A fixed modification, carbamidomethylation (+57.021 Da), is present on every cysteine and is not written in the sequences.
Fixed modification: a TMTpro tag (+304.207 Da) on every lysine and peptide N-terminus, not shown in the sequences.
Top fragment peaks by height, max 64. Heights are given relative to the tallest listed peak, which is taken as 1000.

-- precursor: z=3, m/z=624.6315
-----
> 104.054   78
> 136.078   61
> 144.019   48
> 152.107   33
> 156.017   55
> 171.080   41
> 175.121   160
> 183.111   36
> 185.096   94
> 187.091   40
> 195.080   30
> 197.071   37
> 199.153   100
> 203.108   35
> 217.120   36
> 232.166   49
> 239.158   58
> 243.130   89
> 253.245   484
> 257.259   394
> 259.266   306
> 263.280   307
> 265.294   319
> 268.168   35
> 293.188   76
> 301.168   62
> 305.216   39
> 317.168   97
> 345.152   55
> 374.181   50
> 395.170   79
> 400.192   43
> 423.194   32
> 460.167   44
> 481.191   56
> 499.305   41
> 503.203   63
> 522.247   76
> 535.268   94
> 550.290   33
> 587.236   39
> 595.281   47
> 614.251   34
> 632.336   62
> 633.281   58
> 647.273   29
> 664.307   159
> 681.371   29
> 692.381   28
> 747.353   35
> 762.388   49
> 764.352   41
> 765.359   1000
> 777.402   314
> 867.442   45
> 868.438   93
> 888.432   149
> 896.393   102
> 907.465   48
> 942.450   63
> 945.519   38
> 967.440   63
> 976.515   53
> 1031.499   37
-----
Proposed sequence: DETDMAQLETCVR
ID confidence: 99%
Calculated monoisotopic mass: 1870.8726 Da
Intensity explained: 34%
Observed mass: 1870.873 Da
Peptide ends: one end was not made by the enzyme
Assignments: 104.054 M immonium, 175.121 y1, 305.216 cleaved tag, 535.268 y4, 647.273 y5-17, 664.307 y5, 747.353 b4-18, 765.359 b4, 777.402 y6, 888.432 y7-17, 896.393 b5, 967.440 b6

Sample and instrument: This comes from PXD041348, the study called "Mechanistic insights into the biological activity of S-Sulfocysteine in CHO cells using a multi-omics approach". Organism: Cricetulus griseus. Cleavage enzyme: trypsin. The peptides were measured on timsTOF Pro.